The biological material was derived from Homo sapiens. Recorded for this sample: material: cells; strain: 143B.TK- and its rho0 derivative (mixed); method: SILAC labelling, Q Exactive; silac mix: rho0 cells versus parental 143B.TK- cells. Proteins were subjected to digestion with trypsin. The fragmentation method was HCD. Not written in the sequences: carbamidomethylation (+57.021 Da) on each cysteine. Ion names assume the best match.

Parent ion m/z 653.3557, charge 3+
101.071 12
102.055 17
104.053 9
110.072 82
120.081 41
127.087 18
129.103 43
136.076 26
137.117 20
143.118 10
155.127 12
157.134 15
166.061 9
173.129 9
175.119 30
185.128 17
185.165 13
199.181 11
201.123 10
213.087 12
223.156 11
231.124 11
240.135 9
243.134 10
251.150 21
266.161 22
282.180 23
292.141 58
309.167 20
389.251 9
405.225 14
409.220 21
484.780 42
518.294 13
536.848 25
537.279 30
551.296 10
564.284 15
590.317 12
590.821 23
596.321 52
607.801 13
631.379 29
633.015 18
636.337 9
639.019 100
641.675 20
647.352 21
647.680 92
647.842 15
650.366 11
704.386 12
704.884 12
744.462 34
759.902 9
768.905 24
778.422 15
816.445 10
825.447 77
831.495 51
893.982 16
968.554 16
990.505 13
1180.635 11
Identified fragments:
| m/z | ion |
|---|---|
| 647.680 | parent-NH3+++ |
| 110.072 | Imm-H |
| 825.447 | y14++ |
| 292.141 | b2-NH3+ |
| 596.321 | y15+++ |
| 831.495 | y7+ |
| 484.780 | y8++ |
| 744.462 | y6+ |
| 175.119 | y1+ |
| 631.379 | y5+ |
| 768.905 | y13++ |
| 590.821 | y10++ |
| 647.352 | parent-H2O+++ |
| 251.150 | HL internal |
| 309.167 | b2+ |
| 102.055 | Imm-E |
| 968.554 | y8+ |
| 893.982 | y15++ |
| 647.842 | y11++ |
| 778.422 | b6+ |
| 564.284 | b9++ |
| 405.225 | b3-NH3+ |
| 607.801 | b10++ |
| 990.505 | b8+ |
| 518.294 | y4+ |
| 213.087 | PD internal |
| 704.884 | y12++ 13C |
| 704.386 | y12++ |
| 1180.635 | y10+ |
| 223.156 | HL-CO internal |
| 201.123 | SI internal |
| 816.445 | y14-H2O++ |
| 551.296 | b4+ |
| 243.134 | LE internal |
| 759.902 | y13-H2O++ |
| 173.129 | SI-CO internal |
| 389.251 | y3+ |
Best match: (carb)-KHLEINPDHSIIETLR [high, 99%]
Calculated monoisotopic mass: 1957.0381 Da; Error: +3.6 ppm; Bonds covered: 13 of 15; Source protein: Heat shock protein HSP 90-alpha (HSP90AA1, P07900); Order not fixed by the main ion series: P7-D8, T14-L15